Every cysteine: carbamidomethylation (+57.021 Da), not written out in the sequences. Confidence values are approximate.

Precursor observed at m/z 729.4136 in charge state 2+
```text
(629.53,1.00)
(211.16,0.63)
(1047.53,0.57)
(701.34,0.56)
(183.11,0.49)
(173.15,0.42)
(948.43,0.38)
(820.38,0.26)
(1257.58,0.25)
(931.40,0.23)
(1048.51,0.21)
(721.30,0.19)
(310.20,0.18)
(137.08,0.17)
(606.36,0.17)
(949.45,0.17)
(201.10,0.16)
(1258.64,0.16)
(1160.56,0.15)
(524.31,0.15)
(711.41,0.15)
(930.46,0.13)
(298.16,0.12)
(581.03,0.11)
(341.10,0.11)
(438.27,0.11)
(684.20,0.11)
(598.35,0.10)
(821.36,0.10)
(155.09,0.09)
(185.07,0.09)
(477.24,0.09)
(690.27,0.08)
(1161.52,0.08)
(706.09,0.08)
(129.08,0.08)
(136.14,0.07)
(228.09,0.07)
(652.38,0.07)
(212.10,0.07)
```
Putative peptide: SLPLVQVDEK(+8.01)GEK(+8.01)
Match confidence: 0.99
Also possible: none in contention
Modified residues: a heavy SILAC label on K10 and a heavy SILAC label on K13
Calculated mass: 1456.8108 Da
Precursor mass error: +1.3 ppm
From protein: La-related protein 4B (LARP4B, Q92615)
Residues: 216-228
Taxon: Homo sapiens
Order not fixed by the main ion series: S1-L2, G11-E12
Annotated peaks:
155.09: y1
341.10: y3
477.24: y4
606.36: y5
721.30: y6
820.38: y7
948.43: y8
1047.53: y9
524.31: y9^2
1160.56: y10
581.03: y10^2
1257.58: y11
629.53: y11^2
201.10: b2
298.16: b3
652.38: b12^2
137.08: y1-H2O
930.46: y8-H2O
931.40: y8-NH3
183.11: b2-H2O
173.15: a2
821.36: y7 13C
949.45: y8 13C
1048.51: y9 13C
1161.52: y10 13C
1258.64: y11 13C

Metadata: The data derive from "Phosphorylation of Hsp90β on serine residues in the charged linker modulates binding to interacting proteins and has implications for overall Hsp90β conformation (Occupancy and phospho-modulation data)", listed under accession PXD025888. Sample species: Homo sapiens. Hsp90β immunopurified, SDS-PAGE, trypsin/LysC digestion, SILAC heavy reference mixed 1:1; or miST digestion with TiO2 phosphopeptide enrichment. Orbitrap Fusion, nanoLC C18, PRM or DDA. Acquired on Orbitrap Fusion. The fragment scans are low resolution (about ±0.5 m/z).